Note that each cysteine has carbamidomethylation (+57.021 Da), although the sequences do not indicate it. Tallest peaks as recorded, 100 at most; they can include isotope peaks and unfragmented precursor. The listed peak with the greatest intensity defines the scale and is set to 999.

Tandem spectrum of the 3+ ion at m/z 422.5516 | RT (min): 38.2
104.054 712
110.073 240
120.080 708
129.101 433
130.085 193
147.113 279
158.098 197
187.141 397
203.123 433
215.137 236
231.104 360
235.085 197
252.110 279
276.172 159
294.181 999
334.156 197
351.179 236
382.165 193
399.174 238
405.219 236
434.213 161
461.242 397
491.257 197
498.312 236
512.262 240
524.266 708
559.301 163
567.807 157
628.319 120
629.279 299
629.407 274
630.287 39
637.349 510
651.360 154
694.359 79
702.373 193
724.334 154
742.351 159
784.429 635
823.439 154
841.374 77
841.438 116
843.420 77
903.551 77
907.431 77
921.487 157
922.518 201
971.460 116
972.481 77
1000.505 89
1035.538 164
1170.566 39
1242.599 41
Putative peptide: MVNHFITEFK
Confidence in the match: 99%
Not ruled out: none found
Chemical formula: C59H88N14O15S
Calculated mass: 1264.6274 Da
Error: +4.4 ppm
Bond coverage: 9 of 9
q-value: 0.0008
Stretches of unproven order: none
Peak labels:
294.181 → y(2)
104.054 → M immonium
120.080 → F immonium
524.266 → y(4)
784.429 → y(6)
637.349 → y(5)
203.123 → a(2)
129.101 → y(1)-18
461.242 → y(7)^2+
629.279 → b(5)
252.110 → int(NH)
147.113 → y(1)
110.073 → H immonium
512.262 → int(NHFI)
215.137 → int(IT)
351.179 → int(VNH)
405.219 → y(3)-18
130.085 → y(1)-17
1035.538 → y(8)
276.172 → y(2)-18
567.807 → y(9)^2+
921.487 → y(7)
843.420 → b(7)
972.481 → b(8)
630.287 → b(5) iso1

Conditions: The specimen is from Cyprinus carpio. Mucus solubilized in urea/thiourea/CHAPS lysis buffer, sonicated; 1D SDS-PAGE, silver staining, in-gel trypsin digestion; nano-LC on a 25 cm PepMap C18 column, TripleTOF 5600+ with IDA library runs and SWATH quantification. Sample details: material: skin mucus; treatment: Ichthyophthirius multifiliis exposure by cohabitation; time: 9 days post-exposure; group: exposed 9 days. The protein sample was treated with trypsin for digestion. MS instrument: TripleTOF 5600.